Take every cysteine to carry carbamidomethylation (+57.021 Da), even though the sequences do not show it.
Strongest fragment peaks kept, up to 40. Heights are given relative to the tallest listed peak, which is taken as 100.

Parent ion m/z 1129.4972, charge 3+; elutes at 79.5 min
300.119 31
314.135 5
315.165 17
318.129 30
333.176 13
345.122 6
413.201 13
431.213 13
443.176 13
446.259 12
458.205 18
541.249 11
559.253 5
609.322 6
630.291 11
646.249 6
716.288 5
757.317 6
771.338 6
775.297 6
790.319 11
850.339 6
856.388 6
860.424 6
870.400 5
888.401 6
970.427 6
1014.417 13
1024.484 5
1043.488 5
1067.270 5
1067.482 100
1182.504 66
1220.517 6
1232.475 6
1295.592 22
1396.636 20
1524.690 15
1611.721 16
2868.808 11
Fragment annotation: y3 = 333.176 | y4 = 446.259 | y5 = 609.322 | y7 = 856.388 | y8 = 970.427 | y9 = 1067.482 | y10 = 1182.504 | y11 = 1295.592 | y12 = 1396.636 | y14 = 1524.690 | y15 = 1611.721 | b3 = 318.129 | b4 = 431.213 | b8 = 888.401 | b11 = 1220.517 | y3-H2O = 315.165 | b3-H2O = 300.119 | b4-H2O = 413.201 | b7-H2O = 757.317 | b8-H2O = 870.400 | int. PTD = 314.135 | int. PSC = 345.122 | int. PTDE = 443.176 | int. LPSC = 458.205 | int. PSCIT = 559.253 | int. PSCITA = 630.291
Possible sequences:
  TDTLPSCITACPTDELSGATIDPNSCYIEGK, probable, 90%
Chemical formula: C140H224N36O55S3
Cleavages seen: 15 of 30
Protein's organism: Phaeocystis antarctica
Residues whose order the peaks leave open: T1-T3, P5-I8, T9-C11, P12-L16, G18-A19, S25-C26, E29-K31

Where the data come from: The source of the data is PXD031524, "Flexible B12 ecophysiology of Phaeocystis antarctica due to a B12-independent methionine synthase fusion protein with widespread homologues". The sample originates from Phaeocystis antarctica. Digestion: trypsin. MS instrument: Q Exactive.